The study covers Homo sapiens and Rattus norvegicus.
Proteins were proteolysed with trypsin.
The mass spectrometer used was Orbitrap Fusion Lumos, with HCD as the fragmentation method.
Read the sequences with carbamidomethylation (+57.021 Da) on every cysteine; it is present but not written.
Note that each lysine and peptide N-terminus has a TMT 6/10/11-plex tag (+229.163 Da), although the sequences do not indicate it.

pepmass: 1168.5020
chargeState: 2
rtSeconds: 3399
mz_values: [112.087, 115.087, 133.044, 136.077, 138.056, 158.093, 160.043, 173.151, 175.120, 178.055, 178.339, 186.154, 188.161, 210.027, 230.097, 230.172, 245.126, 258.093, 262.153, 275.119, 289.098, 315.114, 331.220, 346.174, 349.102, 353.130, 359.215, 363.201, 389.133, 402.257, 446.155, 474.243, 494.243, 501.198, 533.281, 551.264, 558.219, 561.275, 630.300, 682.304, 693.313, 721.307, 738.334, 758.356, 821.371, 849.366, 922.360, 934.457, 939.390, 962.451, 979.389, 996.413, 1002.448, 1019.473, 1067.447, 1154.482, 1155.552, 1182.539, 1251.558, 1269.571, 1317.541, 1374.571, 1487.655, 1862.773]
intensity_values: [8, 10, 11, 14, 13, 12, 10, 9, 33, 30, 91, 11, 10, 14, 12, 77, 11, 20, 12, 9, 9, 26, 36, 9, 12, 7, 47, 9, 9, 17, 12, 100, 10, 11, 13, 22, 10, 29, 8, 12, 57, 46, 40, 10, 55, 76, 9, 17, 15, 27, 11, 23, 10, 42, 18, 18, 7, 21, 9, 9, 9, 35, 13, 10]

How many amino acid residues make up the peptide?
19 residues in total.

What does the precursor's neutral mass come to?
The expression (m/z − 1.00728) × 2 evaluates to 2334.989 Da.

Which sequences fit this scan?
1. EDSCQLGYSAGPCMGMTSR - very strong

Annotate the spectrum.
112.087: immonium R-NH3 | 133.044: immonium C(cam) | 136.077: immonium Y | 158.093: y1-NH3 | 175.120: y1 | 230.097: int PC-CO | 230.172: tag ion | 245.126: y2-NH3 | 258.093: int PC | 262.153: y2 | 289.098: int CQ | 315.114: int GPC | 331.220: a1 | 346.174: y3-NH3 | 349.102: int CMG | 359.215: b1 | 363.201: y3 | 389.133: int PCM | 446.155: int GPCM | 474.243: b2 | 494.243: y4 | 533.281: a3 | 551.264: y5 | 561.275: b3 | 682.304: y6 | 693.313: a4 | 721.307: b4 | 821.371: a5 | 849.366: b5 | 922.360: y8-NH3 | 934.457: a6 | 939.390: y8 | 962.451: b6 | 979.389: y9-NH3 | 996.413: y9 | 1002.448: b7-NH3 | 1019.473: b7 | 1067.447: y10 | 1154.482: y11 | 1182.539: b8 | 1251.558: b9-H2O | 1269.571: b9 | 1317.541: y12 | 1374.571: y13 | 1487.655: y14 | 1862.773: y17

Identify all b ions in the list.
b1, b2, b3, b4, b5, b6, b7, b8 and b9.